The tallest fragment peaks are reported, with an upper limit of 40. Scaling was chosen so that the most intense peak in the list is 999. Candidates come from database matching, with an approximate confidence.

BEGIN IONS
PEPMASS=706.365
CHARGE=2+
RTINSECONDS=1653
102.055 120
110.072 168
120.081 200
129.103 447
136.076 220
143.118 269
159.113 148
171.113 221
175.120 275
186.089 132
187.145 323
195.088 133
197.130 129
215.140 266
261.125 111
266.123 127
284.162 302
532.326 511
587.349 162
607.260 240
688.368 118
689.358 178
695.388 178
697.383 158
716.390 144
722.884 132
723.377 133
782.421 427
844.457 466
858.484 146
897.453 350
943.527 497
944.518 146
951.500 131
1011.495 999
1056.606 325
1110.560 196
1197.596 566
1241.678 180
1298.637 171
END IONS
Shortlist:
1. ITSVNDSYPLFR 99%
Mods: none; Formula: C64H98N16O20; Explained intensity: 51%; Protein: Arginine utilization regulatory protein RocR (DEACI_0843, A0A8S0WWD0); Protein positions: 104-115; Taxon: Acididesulfobacillus acetoxydans; Observed mass: 1410.715 Da; Order taken from the database: P9-F11
Labelled peaks: 175.120 = y1, 532.326 = y4, 695.388 = y5, 782.421 = y6, 897.453 = y7, 1011.495 = y8, 1110.560 = y9, 1197.596 = y10, 1298.637 = y11, 215.140 = b2, 197.130 = b2-18, 284.162 = b3-18, 187.145 = a2, 261.125 = int YP, 120.081 = imm. F, 136.076 = imm. Y
Likely interfering peptide: AVGQLVQEGLLER, charge 2, m/z 706.41; its peaks: 171.113 = b2, 587.349 = y5, 844.457 = y7, 943.527 = y8, 1056.606 = y9

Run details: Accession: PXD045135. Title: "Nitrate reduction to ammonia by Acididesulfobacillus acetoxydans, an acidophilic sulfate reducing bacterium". The sample under study is from Acididesulfobacillus acetoxydans. Peptides were produced with trypsin as the protease. How were the spectra acquired? On Orbitrap Exploris 480, using HCD.